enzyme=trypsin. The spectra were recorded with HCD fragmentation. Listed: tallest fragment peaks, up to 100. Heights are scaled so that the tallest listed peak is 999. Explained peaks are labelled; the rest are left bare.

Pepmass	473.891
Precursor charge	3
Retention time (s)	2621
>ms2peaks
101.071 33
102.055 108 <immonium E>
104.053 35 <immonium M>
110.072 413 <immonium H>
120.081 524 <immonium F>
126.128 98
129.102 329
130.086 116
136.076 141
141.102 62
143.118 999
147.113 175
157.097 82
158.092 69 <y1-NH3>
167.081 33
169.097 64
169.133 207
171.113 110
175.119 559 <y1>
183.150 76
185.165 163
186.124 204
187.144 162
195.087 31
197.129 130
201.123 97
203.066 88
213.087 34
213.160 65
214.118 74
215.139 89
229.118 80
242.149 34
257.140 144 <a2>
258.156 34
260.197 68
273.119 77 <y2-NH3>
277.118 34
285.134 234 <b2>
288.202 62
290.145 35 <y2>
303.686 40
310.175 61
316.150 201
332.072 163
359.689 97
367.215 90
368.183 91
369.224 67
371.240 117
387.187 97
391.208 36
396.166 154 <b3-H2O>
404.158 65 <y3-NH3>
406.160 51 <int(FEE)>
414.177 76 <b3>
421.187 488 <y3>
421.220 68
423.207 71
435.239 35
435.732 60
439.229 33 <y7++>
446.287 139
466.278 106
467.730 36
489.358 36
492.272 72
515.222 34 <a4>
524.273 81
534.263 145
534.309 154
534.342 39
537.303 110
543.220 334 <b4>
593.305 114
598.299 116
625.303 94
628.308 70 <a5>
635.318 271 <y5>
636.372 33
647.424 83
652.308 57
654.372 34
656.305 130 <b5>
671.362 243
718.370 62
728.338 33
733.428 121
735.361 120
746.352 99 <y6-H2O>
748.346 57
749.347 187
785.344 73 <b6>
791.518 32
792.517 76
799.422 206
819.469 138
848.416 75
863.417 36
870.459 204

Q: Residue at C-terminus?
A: The residue is arginine (R).

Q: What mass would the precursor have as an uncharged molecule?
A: 1418.651 Da, calculated as (m/z − 1.00728) × 3.

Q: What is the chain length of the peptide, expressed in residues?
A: 11 residues long.

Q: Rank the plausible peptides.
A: {"HFEELETIMDR": "99%"}

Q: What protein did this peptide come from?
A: SWI/SNF complex subunit SMARCC1 (SMARCC1, Q92922, Homo sapiens), residues 913 to 923; number of other genes with the same peptide: 4.